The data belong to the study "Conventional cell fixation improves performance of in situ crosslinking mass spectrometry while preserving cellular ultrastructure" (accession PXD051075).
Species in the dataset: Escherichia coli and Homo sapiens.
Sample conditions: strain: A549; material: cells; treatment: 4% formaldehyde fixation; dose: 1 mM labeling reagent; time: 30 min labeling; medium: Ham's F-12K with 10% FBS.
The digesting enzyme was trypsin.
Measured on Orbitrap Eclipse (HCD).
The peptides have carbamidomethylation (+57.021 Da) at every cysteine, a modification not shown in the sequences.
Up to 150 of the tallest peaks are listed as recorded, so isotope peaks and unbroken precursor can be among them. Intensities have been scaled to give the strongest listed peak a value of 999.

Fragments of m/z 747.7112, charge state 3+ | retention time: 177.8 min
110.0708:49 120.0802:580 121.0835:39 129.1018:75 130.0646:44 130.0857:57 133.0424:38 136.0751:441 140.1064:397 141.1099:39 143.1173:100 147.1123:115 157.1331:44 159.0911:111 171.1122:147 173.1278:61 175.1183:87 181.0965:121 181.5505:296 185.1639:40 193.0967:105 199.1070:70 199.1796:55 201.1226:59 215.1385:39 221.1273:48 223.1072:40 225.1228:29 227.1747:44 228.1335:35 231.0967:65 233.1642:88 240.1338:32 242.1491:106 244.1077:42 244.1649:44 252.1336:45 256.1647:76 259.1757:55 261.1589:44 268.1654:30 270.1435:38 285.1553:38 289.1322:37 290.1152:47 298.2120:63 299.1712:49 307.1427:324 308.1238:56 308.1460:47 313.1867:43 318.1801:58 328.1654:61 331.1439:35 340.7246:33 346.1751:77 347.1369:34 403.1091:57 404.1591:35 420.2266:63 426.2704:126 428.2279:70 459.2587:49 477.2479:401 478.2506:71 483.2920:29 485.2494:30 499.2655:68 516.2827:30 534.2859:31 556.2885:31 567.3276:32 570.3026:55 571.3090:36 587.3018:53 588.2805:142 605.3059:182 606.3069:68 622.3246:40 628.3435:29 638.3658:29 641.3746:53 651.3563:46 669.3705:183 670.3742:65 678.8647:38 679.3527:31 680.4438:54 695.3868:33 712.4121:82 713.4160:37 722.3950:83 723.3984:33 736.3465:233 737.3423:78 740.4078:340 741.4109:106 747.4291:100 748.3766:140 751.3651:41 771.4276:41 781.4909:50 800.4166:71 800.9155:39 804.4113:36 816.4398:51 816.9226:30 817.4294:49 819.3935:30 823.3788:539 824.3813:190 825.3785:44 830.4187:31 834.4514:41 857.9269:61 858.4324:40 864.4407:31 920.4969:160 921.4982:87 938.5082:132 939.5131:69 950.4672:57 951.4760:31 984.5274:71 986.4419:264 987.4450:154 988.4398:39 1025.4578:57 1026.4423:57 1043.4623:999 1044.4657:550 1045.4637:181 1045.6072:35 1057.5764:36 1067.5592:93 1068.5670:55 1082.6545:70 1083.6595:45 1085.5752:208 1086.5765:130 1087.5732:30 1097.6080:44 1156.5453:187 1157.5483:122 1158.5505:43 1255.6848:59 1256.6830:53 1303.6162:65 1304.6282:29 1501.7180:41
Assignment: GLAK(prop)GWAPTFLGYSMQGLCK
Probability: 90%
Modified residues: propionylation on K4; Molecular formula: C103H157N25O27S2; Bonds covered: 17 of 19; From protein: Solute carrier family 25 member 3 (SLC25A3, Q00325); Measured neutral mass: 2240.112 Da; Order taken from the database: G1-L2, P8-T9
What each peak is: 1043.4623 [y9], 120.0802 [imm. F], 1044.4657 [y9 13C], 823.3788 [y7], 136.0751 [imm. Y], 477.2479 [y4], 740.4078 [b7], 307.1427 [y2], 986.4419 [y8], 736.3465 [y6], 1085.5752 [b10], 824.3813 [y7 13C], 1156.5453 [y10], 669.3705 [b6], 605.3059 [y5], 1045.4637 [y9 13C2], 920.4969 [b9-H2O], 987.4450 [y8 13C], 171.1122 [b2], 588.2805 [y5-NH3], 938.5082 [b9], 1086.5765 [b10 13C], 426.2704 [b4], 1157.5483 [y10 13C], 181.0965 [int(PT-H2O)], 147.1123 [y1], 159.0911 [imm. W], 242.1491 [b3], 741.4109 [b7 13C], 143.1173 [a2], 1067.5592 [b10-H2O], 233.1642 [int(FL-CO)], 921.4982 [b9-H2O 13C], 722.3950 [b7-H2O], 712.4121 [a7], 346.1751 [int(PTF)], 256.1647 [int(AK(prop))], 129.1018 [y1-H2O], 478.2506 [y4 13C], 428.2279 [int(K(prop)GW)], 199.1070 [int(PT)], 939.5131 [b9 13C], 499.2655 [int(AK(prop)GW)], 606.3069 [y5 13C], 670.3742 [b6 13C], 1303.6162 [y11], 420.2266 [y3], 328.1654 [int(PTF-H2O)], 1255.6848 [b12], 318.1801 [int(FLG)], 1025.4578 [y9-H2O], 1026.4423 [y9-NH3], 130.0857 [y1-NH3], 308.1238 [int(GYS)], 1068.5670 [b10-H2O 13C], 1256.6830 [b12 13C], 641.3746 [a6], 299.1712 [int(QGL)], 459.2587 [int(PTFL)], 308.1460 [y2 13C], 290.1152 [y2-NH3], 651.3563 [b6-H2O], 252.1336 [int(APT-H2O)], 261.1589 [int(FL)], 825.3785 [y7 13C2], 313.1867 [int(AK(prop)G)], 1158.5505 [y10 13C2], 244.1077 [int(GW)], 751.3651 [y13²⁺], 1501.7180 [y13], 121.0835 [imm. F 13C], 988.4398 [y8 13C2], 133.0424 [imm. C(cam)], 270.1435 [int(APT)], 289.1322 [y2-H2O], 713.4160 [a7 13C], 1057.5764 [a10], 404.1591 [int(SMQG)], 331.1439 [int(GLC)], 347.1369 [int(SMQ)], 723.3984 [b7-H2O 13C], 534.2859 [b10-H2O²⁺], 1087.5732 [b10 13C2], 516.2827 [int(PTFLG)], 628.3435 [b12²⁺], 1304.6282 [y11 13C], 483.2920 [b5]